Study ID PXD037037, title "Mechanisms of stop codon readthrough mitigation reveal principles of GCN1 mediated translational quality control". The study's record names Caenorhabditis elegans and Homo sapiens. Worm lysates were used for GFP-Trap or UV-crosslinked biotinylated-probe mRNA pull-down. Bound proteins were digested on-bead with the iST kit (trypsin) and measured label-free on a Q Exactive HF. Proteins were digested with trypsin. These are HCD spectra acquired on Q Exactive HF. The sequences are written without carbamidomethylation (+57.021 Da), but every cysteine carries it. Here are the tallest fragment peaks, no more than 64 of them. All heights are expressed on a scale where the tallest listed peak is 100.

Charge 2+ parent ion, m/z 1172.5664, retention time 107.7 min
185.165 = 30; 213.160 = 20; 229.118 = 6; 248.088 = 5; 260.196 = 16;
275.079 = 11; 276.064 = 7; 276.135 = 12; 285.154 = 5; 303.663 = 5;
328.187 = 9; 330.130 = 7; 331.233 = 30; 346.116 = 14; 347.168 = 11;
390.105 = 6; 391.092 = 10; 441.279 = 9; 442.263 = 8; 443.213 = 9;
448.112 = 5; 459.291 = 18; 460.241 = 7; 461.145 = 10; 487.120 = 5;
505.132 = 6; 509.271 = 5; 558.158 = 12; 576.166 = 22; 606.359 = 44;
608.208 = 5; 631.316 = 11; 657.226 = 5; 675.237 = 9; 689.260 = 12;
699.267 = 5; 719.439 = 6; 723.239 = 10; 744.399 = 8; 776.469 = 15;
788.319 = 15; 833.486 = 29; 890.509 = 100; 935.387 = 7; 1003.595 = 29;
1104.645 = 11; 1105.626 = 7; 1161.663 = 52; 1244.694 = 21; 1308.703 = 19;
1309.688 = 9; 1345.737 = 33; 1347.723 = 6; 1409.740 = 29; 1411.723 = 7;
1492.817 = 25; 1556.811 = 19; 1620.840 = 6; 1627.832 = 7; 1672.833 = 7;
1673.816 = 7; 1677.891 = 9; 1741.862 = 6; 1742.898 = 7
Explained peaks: 185.17 a2; 213.16 b2; 260.20 y2; 275.08 int(CGG); 276.06 int(DC); 276.14 int(FQ); 285.15 int(IGGG); 328.19 b3; 330.13 int(VDD); 331.23 y3; 346.12 int(CGGA); 347.17 int(FQA); 390.11 int(DCGG); 391.09 int(DDC); 441.28 y4-H2O; 442.26 y4-NH3; 443.21 b4; 448.11 int(DDCG); 459.29 y4; 606.36 y5; 699.27 b7-H2O; 719.44 y6; 776.47 y7; 788.32 b8; 833.49 y8; 890.51 y9; 935.39 b9; 1003.60 y10; 1104.65 y11; 1161.66 y12; 1244.69 y13-CH4SO; 1308.70 y13; 1345.74 y14-CH4SO; 1409.74 y14; 1492.82 y15-CH4SO; 1556.81 y15; 1627.83 y16; 1677.89 y18-CH4SO; 1741.86 y18
First choice: IVDDCGGAFTM[+15.9949]GTIGGGIFQAIK
Match probability: 99%
PTMs: oxidation on M11
Calculated mass: 2343.1239 Da
Matched intensity: 78%
Cleavages seen: 19 of 22
Source protein: Mitochondrial import inner membrane translocase subunit Tim17-A (TIMM17A, Q99595)
Protein positions: 13-35
Observed mass: 2343.118 Da
Residues whose order the peaks leave open: I1-V2, I22-K23